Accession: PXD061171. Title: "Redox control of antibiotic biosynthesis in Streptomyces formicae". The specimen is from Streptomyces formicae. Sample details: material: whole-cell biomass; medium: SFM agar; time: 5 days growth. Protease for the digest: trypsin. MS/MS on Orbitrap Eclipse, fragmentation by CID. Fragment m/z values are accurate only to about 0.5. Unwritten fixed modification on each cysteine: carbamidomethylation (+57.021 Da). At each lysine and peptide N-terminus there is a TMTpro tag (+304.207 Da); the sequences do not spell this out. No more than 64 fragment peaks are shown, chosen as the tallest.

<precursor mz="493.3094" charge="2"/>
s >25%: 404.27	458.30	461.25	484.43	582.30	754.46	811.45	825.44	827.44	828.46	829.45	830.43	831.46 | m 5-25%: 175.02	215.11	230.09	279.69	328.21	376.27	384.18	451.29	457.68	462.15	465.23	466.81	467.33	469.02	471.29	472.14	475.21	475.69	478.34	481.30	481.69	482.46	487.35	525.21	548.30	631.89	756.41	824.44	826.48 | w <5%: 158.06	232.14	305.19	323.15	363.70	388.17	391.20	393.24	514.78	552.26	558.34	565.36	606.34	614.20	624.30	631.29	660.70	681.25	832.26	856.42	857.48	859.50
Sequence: VGPPVGR
Match confidence: almost certain, 99%
Mods: only the fixed ones; Formula: C38[13C]7H77N11[15N]2O11; Monoisotopic mass: 984.6041 Da; Backbone bonds with an ion: 5 of 6
Interpreted peaks: 175.02 y1, 232.14 y2, 525.21 y5, 582.30 y6, 404.27 b1, 461.25 b2, 558.34 b3, 754.46 b5, 811.45 b6, 158.06 y1-NH3, 565.36 y6-NH3, 376.27 a1, 484.43 p-H2O++, 462.15 b2 M+1